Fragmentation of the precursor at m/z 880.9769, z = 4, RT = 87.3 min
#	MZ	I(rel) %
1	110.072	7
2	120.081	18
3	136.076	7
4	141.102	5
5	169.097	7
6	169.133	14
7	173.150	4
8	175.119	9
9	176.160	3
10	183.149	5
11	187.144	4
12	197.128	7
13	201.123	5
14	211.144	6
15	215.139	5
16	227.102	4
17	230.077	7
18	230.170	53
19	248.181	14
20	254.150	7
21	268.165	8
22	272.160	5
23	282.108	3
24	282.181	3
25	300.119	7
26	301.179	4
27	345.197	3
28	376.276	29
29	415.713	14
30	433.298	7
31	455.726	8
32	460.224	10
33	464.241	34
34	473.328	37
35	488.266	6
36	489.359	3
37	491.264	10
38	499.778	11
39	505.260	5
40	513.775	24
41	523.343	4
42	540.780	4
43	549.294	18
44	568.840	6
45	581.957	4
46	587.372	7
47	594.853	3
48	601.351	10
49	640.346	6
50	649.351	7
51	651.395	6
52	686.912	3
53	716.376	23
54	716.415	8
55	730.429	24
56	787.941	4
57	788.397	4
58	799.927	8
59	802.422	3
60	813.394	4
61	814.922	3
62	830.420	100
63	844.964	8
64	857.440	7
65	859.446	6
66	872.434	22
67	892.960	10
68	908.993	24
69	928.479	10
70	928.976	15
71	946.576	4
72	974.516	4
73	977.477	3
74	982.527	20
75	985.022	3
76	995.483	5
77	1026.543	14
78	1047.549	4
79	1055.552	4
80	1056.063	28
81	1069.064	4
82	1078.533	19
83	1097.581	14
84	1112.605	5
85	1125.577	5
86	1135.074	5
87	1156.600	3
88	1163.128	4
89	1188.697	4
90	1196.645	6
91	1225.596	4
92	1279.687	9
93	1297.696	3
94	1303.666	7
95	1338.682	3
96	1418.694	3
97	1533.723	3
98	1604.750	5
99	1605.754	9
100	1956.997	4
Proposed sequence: (+229.16)-GNSLDNPVAVTIFFGANDSALK(+229.16)DENPK(+229.16)
Posterior probability: 99%
Modified residues: a TMT 6/10/11-plex tag on the N-terminus, a TMT 6/10/11-plex tag on K22 and a TMT 6/10/11-plex tag on K27 | Calculated mass: 3519.8818 Da | Precursor mass error: -0.9 ppm | Backbone bonds with an ion: 21 of 26 | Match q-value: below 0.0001 | Precursor neutral mass: 3519.878 Da | Order not shown by the fragments: G1-S3, P7-V8, G15-A16, K22-D23
Ion assignments:
- y1 +K(+229.16), 376.28
- y2 +P, 473.33
- y3 +N, 587.37
- y4 +E, 716.42
- y6 +K(+229.16)D, 1188.70
- y6(2+), 594.85
- y7(2+) +L, 651.40
- y8(2+) +A, 686.91
- y9(2+) +S, 730.43
- y10(2+) +D, 787.94
- y11(2+) +N, 844.96
- y13(2+) +GA, 908.99
- y14(2+) +F, 982.53
- y15(2+) +F, 1056.06
- y16(2+) +I, 1112.61
- y17(2+) +T, 1163.13
- b3 +(+229.16)-GNS, 488.27
- b4 +L, 601.35
- b5 +D, 716.38
- b6 +N, 830.42
- b8 +PV, 1026.54
- b9 +A, 1097.58
- b10 +V, 1196.65
- b11 +T, 1297.70
- y15-NH3(2+), 1047.55
- b6-NH3, 813.39
- b11-H2O, 1279.69
- a6, 802.42
- internal PV-CO, 169.13
- internal TI-CO, 187.14
- internal PV, 197.13
- internal SL, 201.12
- internal TI, 215.14
- internal DN, 230.08
- internal AVT-H2O, 254.15
- internal PVA, 268.17
- internal AVT, 272.16
- immonium F, 120.08
- tag ion, 230.17

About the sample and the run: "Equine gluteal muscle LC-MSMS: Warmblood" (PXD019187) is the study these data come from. Organism of origin: Equus caballus. Conditions of this sample: strain: Warmblood; material: gluteus medius muscle; mixed groups: myofibrillar myopathy and control horses in one TMT10 set; extract: RIPA buffer protein extract, tryptic peptides. The peptides come from proteins digested with trypsin. Instrument: Q Exactive HF.